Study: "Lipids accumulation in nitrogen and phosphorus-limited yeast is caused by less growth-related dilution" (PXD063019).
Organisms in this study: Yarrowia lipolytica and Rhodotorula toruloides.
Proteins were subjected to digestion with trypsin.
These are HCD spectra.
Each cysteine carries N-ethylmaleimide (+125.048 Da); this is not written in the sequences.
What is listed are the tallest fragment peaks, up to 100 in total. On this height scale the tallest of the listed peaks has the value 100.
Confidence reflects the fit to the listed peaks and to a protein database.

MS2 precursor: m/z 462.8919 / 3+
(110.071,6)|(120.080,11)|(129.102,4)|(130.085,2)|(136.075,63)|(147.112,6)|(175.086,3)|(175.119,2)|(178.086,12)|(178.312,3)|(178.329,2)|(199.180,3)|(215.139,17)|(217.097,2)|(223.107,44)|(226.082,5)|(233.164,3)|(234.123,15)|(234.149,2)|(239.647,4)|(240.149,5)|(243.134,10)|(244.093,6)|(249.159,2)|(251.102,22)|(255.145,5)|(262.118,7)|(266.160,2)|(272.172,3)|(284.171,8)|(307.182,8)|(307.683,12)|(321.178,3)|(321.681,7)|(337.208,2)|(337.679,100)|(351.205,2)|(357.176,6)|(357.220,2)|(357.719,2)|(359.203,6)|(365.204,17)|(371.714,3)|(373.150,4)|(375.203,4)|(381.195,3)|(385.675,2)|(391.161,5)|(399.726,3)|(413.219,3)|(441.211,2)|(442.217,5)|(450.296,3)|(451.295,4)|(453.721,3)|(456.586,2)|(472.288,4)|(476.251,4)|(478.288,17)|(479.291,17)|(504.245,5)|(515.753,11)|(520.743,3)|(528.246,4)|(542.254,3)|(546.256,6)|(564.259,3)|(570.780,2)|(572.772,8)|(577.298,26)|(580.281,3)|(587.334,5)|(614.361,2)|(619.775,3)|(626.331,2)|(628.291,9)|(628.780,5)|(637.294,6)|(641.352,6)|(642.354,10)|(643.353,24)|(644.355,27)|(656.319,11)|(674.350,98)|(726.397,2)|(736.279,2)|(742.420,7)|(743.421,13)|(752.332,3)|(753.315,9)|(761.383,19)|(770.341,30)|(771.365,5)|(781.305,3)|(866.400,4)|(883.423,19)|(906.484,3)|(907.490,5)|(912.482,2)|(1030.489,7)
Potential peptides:
1) IENFINNEEHK (99%)
PTMs: none | Elemental formula: C60H91N17O21 | Monoisotopic mass: 1385.6575 Da | Error: -2.6 ppm | Intensity explained: 23% | Bonds covered: 8 of 10 | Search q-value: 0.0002 | Specificity: one end was not made by the enzyme | Order taken from the database: none
Assigned peaks: 147.112: y1 | 284.171: y2 | 542.254: y4 | 770.341: y6 | 385.675: y6++ | 883.423: y7 | 442.217: y7++ | 1030.489: y8 | 515.753: y8++ | 572.772: y9++ | 637.294: y10++ | 243.134: b2 | 357.176: b3 | 504.245: b4 | 129.102: y1-H2O | 130.085: y1-NH3 | 266.160: y2-H2O | 752.332: y6-H2O | 753.315: y6-NH3 | 866.400: y7-NH3 | 564.259: y9-NH3++ | 628.291: y10-H2O++ | 628.780: y10-NH3++ | 215.139: a2 | 476.251: a4 | 373.150: int. ENF-H2O | 375.203: int. NFI | 391.161: int. ENF | 110.071: immonium H | 120.080: immonium F